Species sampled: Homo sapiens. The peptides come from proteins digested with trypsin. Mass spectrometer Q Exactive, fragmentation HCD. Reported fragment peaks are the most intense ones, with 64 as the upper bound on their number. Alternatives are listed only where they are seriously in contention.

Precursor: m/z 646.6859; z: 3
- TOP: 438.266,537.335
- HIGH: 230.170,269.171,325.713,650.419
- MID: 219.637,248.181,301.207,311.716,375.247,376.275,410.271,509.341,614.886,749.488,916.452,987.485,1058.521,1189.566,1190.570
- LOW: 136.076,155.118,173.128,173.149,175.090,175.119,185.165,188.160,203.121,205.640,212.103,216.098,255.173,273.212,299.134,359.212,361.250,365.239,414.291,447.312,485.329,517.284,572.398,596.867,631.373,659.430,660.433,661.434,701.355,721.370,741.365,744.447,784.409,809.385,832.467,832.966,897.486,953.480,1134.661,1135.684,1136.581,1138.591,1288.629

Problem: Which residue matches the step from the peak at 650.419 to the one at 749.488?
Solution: It works out to 99.069, which fits valine (V) (residue mass 99.068).

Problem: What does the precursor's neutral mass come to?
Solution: By the relation M = (m/z − 1.00728) × 3, M is 1937.036 Da.

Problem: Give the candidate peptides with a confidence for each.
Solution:
1. (tmt)-AHVIVMAATNRPNSID: confident, 99%

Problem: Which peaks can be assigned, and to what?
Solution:
m/z 701.355: y6
m/z 916.452: y8
m/z 987.485: y9
m/z 1058.521: y10
m/z 1189.566: y11
m/z 1288.629: y12
m/z 301.207: b1
m/z 438.266: b2
m/z 219.637: b2^2
m/z 537.335: b3
m/z 269.171: b3^2
m/z 650.419: b4
m/z 325.713: b4^2
m/z 749.488: b5
m/z 375.247: b5^2
m/z 273.212: a1
m/z 410.271: a2
m/z 509.341: a3
m/z 212.103: internal PN
m/z 216.098: internal TN
m/z 299.134: internal PNS
m/z 230.170: whole tag
m/z 1190.570: y11+i

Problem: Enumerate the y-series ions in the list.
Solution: y6, y8, y9, y10, y11 and y12.

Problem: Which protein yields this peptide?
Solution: Transitional endoplasmic reticulum ATPase (VCP, P55072), residues 339 to 354.

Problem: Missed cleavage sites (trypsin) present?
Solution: None present.